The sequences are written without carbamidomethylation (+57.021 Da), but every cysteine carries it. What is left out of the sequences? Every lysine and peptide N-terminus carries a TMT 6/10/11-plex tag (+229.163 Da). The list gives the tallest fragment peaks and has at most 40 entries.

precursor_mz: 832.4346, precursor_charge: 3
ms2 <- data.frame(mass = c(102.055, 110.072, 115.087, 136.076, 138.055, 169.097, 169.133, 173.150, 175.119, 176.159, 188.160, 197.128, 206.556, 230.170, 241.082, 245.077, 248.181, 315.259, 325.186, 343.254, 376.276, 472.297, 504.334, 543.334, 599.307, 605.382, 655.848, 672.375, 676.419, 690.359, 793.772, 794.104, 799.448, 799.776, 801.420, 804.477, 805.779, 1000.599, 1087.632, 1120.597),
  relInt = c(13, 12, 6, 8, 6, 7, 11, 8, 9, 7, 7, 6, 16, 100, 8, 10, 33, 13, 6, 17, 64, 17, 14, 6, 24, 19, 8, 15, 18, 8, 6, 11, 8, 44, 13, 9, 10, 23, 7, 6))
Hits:
1) LEAEEGRNS[Phospho]LSPVQATQK [0.98]
Chemical formula: C97[13C]8H178N27[15N]2O38P
Monoisotopic mass: 2494.2834 Da
Precursor mass error: -0.6 ppm
Intensity explained: 70%
Backbone bonds with an ion: 12 of 17
Protein's organism: Homo sapiens
Precursor neutral mass: 2494.282 Da
Stretches of unproven order: G6-L10, P12-V13
Peak identities: 230.17 whole tag | 376.28 y_1 | 799.78 precursor-98(3+) | 599.31 b_9-98(2+) | 1000.60 y_7 | 605.38 y_3 | 676.42 y_4 | 343.25 b_1 | 472.30 b_2 | 672.38 b_4 | 504.33 y_2 | 315.26 a_1 | 102.06 imm(E) | 801.42 b_5 | 169.13 internal-PV-28 | 804.48 y_5 | 655.85 b_10-98(2+) | 1087.63 y_8 | 197.13 internal-PV | 543.33 b_3 | 325.19 internal-PVQ

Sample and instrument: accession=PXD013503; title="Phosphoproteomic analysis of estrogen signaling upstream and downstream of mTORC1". Sample origin: Homo sapiens. Experimental condition: strain: MCF-7; material: cells; mixed conditions: estrogen; estrogen plus rapamycin. Tandem mass spectra were obtained on Q Exactive.